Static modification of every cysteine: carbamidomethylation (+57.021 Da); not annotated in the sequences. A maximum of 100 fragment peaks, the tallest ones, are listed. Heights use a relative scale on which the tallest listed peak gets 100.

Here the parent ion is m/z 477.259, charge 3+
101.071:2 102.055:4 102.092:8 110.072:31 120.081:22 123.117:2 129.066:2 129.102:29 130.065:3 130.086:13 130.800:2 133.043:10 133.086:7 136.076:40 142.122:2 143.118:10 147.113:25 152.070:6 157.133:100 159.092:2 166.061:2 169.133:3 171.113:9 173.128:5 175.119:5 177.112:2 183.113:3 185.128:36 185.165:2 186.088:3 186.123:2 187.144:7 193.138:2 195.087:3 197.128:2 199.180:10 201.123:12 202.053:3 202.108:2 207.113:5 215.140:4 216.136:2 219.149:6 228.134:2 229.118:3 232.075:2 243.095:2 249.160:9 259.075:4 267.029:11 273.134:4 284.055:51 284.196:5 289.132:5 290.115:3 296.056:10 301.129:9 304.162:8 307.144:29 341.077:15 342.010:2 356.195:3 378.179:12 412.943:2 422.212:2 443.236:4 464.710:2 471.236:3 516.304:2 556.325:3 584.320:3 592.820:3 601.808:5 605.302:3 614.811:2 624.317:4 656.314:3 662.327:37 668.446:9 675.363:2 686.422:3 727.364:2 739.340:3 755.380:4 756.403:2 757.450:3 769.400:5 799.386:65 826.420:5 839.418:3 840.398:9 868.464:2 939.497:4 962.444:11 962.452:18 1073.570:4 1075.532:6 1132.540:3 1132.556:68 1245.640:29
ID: ALIGLYHGQVACK
Chance of being right: 0.99
Next best: nothing close
Mods: only the fixed ones
Chemical formula: C64H104N18O17S
Explained intensity: 64%
Backbone bonds with an ion: 10 of 12
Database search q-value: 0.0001
Peak assignments:
m/z 101.071: imm(Q)
m/z 110.072: imm(H)
m/z 129.102: y1-H2O
m/z 130.086: y1-NH3
m/z 133.043: imm(C(cam))
m/z 136.076: imm(Y)
m/z 143.118: internal IG-CO
m/z 147.113: y1
m/z 157.133: a2
m/z 171.113: internal IG
m/z 185.128: b2
m/z 186.088: internal GQ
m/z 195.087: internal HG
m/z 228.134: internal QV
m/z 232.075: internal AC
m/z 273.134: internal YH-CO
m/z 284.196: internal LIG
m/z 289.132: y2-H2O
m/z 290.115: y2-NH3
m/z 301.129: internal YH
m/z 307.144: y2
m/z 356.195: internal GQVA
m/z 378.179: y3
m/z 422.212: internal HGQV
m/z 471.236: internal GLYH
m/z 605.302: y5
m/z 614.811: y11-NH3^2+
m/z 662.327: y6
m/z 799.386: y7
m/z 962.452: y8
m/z 1075.532: y9
m/z 1132.556: y10
m/z 1245.640: y11

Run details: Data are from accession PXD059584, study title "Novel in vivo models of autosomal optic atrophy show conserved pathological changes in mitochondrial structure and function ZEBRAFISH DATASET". Source organism: Danio rerio. Conditions of this sample: material: larval heads. The sample was digested using trypsin. The measurements were made on Q Exactive. Charge deconvolution was applied to those fragments whose charge was readable.